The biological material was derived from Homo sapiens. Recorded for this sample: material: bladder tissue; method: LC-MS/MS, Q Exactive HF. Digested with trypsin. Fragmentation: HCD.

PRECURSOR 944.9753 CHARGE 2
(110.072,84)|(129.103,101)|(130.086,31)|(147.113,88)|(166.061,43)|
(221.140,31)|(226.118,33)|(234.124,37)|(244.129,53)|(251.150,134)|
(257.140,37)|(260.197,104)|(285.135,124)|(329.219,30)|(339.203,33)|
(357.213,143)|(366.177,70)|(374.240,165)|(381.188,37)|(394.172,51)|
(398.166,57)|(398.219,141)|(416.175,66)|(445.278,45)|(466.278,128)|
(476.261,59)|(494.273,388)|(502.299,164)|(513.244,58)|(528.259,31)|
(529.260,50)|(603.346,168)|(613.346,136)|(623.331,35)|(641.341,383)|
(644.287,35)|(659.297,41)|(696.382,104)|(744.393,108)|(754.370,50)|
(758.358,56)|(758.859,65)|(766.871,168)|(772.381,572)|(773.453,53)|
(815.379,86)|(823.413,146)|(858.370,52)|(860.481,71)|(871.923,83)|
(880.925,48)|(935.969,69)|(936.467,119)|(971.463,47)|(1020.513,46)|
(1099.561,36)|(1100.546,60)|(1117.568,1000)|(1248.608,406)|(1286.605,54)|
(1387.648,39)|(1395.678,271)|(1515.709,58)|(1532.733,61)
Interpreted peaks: y1 (147.11) | y2 (260.20) | y3 (374.24) | y4 (445.28) | y5 (502.30) | y6 (603.35) | y8 (773.45) | y9 (860.48) | y10 (1020.51) | y11 (1117.57) | y12 (1248.61) | y13 (1395.68) | y14 (1532.73) | y14^2+ (766.87) | y15^2+ (823.41) | y16^2+ (880.93) | b2 (244.13) | b3 (357.21) | b4 (494.27) | b5 (641.34) | b6 (772.38) | b11 (1286.61) | b12 (1387.65) | b14 (1515.71) | b14^2+ (758.36) | b15^2+ (815.38) | b16^2+ (871.92) | y1-H2O (129.10) | y1-NH3 (130.09) | y11-H2O (1099.56) | y11-NH3 (1100.55) | b2-H2O (226.12) | b3-H2O (339.20) | b4-H2O (476.26) | b5-H2O (623.33) | b6-H2O (754.37) | a3 (329.22) | a4 (466.28) | a5 (613.35) | precursor-H2O^2+ (935.97) | precursor-NH3^2+ (936.47) | int IH (251.15) | int HF-CO (257.14) | int HF (285.14) | int DIH (366.18) | int IHF (398.22) | int HFM (416.18) | int DIHF (513.24) | int IHFM (529.26) | immonium H (110.07) | b14^2+ iso1 (758.86)
Possible identities:
* KDIHFMPC[+57.0215]SGLTGANLK, probability 0.50
* KDIHFMPC[+57.0215]SGLTGANIK, probability 0.50
Precursor neutral mass: 1887.936 Da